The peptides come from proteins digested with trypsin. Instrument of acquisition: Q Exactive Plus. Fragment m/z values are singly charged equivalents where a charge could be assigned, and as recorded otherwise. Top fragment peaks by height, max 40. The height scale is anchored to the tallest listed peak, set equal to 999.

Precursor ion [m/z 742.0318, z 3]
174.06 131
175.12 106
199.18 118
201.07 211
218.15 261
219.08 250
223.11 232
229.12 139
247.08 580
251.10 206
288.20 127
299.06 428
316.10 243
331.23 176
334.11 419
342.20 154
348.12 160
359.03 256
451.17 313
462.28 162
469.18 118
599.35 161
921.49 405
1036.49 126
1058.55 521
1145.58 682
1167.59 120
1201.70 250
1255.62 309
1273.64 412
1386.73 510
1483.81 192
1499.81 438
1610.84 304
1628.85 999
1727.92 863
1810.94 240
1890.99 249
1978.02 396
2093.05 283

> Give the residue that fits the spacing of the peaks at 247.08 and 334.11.
The interval measures 87.03 and matches serine (S), residue mass 87.03.

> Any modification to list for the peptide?
No modification to report.

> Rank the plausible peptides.
MDSYVELLQSHGASMIMLAK - confident

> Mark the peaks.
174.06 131 ?
175.12 106 ?
199.18 118 ?
201.07 211 ?
218.15 261 y2
219.08 250 a2
223.11 232 internal SY-CO
229.12 139 internal VE
247.08 580 b2
251.10 206 internal SY
288.20 127 ?
299.06 428 ?
316.10 243 b3-H2O
331.23 176 y3
334.11 419 b3
342.20 154 internal VEL
348.12 160 ?
359.03 256 ?
451.17 313 ?
462.28 162 y4
469.18 118 ?
599.35 161 ?
921.49 405 y9
1036.49 126 ?
1058.55 521 y10
1145.58 682 y11
1167.59 120 ?
1201.70 250 ?
1255.62 309 y12-H2O
1273.64 412 y12
1386.73 510 y13
1483.81 192 ?
1499.81 438 y14
1610.84 304 y15-H2O
1628.85 999 y15
1727.92 863 y16
1810.94 240 ?
1890.99 249 y17
1978.02 396 y18
2093.05 283 y19